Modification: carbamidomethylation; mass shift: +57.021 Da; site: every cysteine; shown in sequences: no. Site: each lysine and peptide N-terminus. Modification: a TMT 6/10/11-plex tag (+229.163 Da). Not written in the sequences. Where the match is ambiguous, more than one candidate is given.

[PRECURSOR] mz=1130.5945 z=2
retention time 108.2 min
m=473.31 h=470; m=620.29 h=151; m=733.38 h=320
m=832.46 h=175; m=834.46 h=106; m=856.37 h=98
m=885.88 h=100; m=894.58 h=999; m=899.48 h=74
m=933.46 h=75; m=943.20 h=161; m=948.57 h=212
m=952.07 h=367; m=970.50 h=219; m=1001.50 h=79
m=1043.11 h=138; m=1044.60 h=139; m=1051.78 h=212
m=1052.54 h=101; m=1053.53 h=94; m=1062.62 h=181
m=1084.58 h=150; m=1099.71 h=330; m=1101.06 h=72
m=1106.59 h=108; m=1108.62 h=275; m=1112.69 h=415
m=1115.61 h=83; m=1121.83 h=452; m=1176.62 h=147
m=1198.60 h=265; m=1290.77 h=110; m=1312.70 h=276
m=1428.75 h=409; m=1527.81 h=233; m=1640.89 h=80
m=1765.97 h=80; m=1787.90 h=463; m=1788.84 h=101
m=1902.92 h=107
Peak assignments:
| m/z | ion |
|---|---|
| 834.46 | y7 |
| 948.57 | y8 |
| 1099.71 | y9 |
| 1198.60 | y10 |
| 1428.75 | y12 |
| 1527.81 | y13 |
| 1640.89 | y14 |
| 1787.90 | y15 |
| 894.58 | y15++ |
| 1902.92 | y16 |
| 952.07 | y16++ |
| 473.31 | b3 |
| 620.29 | b4 |
| 733.38 | b5 |
| 832.46 | b6 |
| 933.46 | b7 |
| 1062.62 | b8 |
| 1312.70 | b10 |
| 899.48 | b16++ |
| 943.20 | y16-H2O++ |
| 1044.60 | b8-H2O |
| 1121.83 | p-H2O++ |
| 1788.84 | y15 13C |
Putative peptide: GADFLVTEVENGGSLGSK and a sodium ion in place of a proton (+21.982 Da), position not fixed by the fragments
Assignment confidence: probable, 90%
Taxon: Homo sapiens

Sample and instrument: This sample is of Homo sapiens origin. Experimental condition: fraction: 2. The peptides result from digestion with trypsin. Tandem mass spectra were obtained on Orbitrap Fusion Lumos by means of CID fragmentation. The fragment scans are low resolution (about ±0.5 m/z).